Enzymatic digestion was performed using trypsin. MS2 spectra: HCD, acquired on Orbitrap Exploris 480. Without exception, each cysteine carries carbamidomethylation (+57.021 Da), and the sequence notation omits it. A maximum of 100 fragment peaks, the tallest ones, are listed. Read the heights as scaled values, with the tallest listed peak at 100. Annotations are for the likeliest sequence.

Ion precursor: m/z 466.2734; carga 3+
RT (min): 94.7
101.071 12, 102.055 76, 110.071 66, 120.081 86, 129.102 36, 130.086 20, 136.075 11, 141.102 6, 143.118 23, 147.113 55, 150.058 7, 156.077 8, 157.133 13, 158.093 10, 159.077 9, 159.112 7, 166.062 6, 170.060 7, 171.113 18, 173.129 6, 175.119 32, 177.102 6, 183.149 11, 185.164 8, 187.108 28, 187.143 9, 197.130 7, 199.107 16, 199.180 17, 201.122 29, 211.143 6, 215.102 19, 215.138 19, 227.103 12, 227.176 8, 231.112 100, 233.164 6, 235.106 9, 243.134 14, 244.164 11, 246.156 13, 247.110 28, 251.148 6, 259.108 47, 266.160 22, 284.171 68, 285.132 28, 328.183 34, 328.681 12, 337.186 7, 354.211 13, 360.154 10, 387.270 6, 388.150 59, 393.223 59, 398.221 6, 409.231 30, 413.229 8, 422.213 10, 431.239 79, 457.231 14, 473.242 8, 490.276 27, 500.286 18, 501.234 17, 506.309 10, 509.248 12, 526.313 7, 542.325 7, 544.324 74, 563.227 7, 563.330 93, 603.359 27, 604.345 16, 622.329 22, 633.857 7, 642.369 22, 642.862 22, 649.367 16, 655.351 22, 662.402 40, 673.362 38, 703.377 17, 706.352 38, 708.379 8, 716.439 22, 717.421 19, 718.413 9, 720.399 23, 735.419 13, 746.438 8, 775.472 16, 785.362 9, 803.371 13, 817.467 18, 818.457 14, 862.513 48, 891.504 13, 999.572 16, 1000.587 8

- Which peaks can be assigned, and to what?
    110.071 H immonium
  120.081 F immonium
  143.118 a2
  158.093 y1-NH3
  171.113 b2
  175.119 y1
  246.156 y2
  393.223 y3
  409.231 b8-NH3(2+)
  422.213 internal GNIH
  500.286 y9(2+)
  506.309 y4
  563.330 y5
  622.329 b6
  642.369 y12(2+)
  662.402 y6
  735.419 b7
  862.513 y8
  891.504 b9
  999.572 y9

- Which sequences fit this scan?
  LGNIHSIVGIFAR
Probability: 99%
Could also be: none close

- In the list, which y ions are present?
  y1, y2, y3, y4, y5, y6, y8, y9 and y12.

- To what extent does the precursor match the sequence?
  The theoretical value, m/z 466.2735, yields a relative error of -0.2 ppm.